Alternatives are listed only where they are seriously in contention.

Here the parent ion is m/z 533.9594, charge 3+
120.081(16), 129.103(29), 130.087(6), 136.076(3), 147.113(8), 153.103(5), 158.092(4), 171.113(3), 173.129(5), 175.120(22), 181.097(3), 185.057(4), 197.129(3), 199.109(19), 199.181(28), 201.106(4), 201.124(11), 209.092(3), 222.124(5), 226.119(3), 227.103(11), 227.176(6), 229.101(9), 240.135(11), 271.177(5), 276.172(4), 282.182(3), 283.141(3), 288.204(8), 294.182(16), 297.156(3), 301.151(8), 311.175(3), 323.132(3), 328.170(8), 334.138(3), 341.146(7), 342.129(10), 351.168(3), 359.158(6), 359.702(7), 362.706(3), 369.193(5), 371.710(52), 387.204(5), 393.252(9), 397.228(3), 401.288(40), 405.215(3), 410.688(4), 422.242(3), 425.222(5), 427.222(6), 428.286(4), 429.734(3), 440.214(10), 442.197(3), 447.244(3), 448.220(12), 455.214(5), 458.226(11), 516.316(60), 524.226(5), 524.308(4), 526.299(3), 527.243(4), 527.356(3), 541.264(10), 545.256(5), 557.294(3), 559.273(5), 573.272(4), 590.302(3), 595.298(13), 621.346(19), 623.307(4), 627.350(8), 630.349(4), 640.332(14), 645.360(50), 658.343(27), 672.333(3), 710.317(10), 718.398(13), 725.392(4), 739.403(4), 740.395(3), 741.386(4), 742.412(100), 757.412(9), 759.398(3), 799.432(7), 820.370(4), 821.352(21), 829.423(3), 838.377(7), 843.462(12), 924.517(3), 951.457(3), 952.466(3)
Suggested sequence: DDKVSIVTPEDILR
P(correct): 99%
Modifications: none
Molecular formula: C69H118N18O25
Monoisotopic mass: 1598.8516 Da
Share of listed intensity explained: 61%
Bonds covered: 11 of 13
From protein: Ubiquitin carboxyl-terminal hydrolase 14 (USP14, P54578)
Taxon: Homo sapiens
Observed mass: 1598.856 Da
Residues whose order the peaks leave open: D1-K3
Assignments: 175.120 is y1 +R, 288.204 is y2 +L, 401.288 is y3 +I, 516.316 is y4 +D, 645.360 is y5 +E, 742.412 is y6 +P, 371.710 is y6++, 843.462 is y7 +T, 359.158 is b3 +DDK, 458.226 is b4 +V, 545.256 is b5 +S, 658.343 is b6 +I, 757.412 is b7 +V, 429.734 is b8++ +T, 158.092 is y1-NH3, 271.177 is y2-NH3, 627.350 is y5-H2O, 725.392 is y6-NH3, 362.706 is y6-H2O++, 924.517 is y8-H2O, 341.146 is b3-H2O, 342.129 is b3-NH3, 440.214 is b4-H2O, 527.243 is b5-H2O, 640.332 is b6-H2O, 739.403 is b7-H2O, 630.349 is a6, 171.113 is internal-TP-CO, 173.129 is internal-SI-CO, 181.097 is internal-TP-H2O, 199.109 is internal-TP, 199.181 is internal-IL-CO, 201.124 is internal-SI, 209.092 is internal-PE-H2O, 227.103 is internal-PE, 227.176 is internal-IL, 427.222 is internal-VTPE, 428.286 is internal-KVSI, 455.214 is internal-PEDI

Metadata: Taxonomy: Homo sapiens. Fragmentation type: HCD.